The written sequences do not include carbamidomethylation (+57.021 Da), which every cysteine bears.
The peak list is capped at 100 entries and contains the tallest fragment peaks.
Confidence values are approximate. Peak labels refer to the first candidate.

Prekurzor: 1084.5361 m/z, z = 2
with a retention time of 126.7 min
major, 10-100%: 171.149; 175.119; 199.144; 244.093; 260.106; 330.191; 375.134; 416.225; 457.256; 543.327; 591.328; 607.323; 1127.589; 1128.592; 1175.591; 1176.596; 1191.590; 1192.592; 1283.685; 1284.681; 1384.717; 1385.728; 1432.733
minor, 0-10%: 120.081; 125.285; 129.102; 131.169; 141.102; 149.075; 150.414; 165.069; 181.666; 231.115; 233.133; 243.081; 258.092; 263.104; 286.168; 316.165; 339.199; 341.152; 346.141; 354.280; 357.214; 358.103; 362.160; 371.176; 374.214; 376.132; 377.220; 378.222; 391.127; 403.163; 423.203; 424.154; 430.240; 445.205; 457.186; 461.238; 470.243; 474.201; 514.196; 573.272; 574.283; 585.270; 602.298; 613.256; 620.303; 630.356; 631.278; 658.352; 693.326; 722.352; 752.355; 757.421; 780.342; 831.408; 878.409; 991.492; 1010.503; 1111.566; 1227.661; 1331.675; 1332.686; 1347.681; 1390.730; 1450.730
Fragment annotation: 1128.592 [y10-CH4SO+ isotope], 1127.589 [y10-CH4SO+], 1191.590 [y10+], 543.327 [y5-CH4SO+], 171.149 [a2+], 199.144 [b2+], 175.119 [y1+], 607.323 [y5+], 1283.685 [y12-CH4SO+], 120.081 [imm F], 1347.681 [y12+], 430.240 [y4-CH4SO+], 878.409 [b8+], 658.352 [y6-CH4SO+], 722.352 [y6+], 423.203 [y3+], 573.272 [b5+], 757.421 [y7-CH4SO+]
First choice: VVMQDFTGVPCIVDLATM[Oxidation]R
How sure: 0.90
Modifications: oxidation on M18
Share of listed intensity explained: 37%
Protein: Aconitate hydratase A (acn, O53166)
Position in protein: 84-102

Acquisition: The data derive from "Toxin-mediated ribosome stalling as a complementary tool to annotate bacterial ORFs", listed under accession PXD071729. Species sampled: Mycobacterium tuberculosis H37Rv. Protein cleavage by trypsin. Tandem mass spectra were obtained on Orbitrap Eclipse.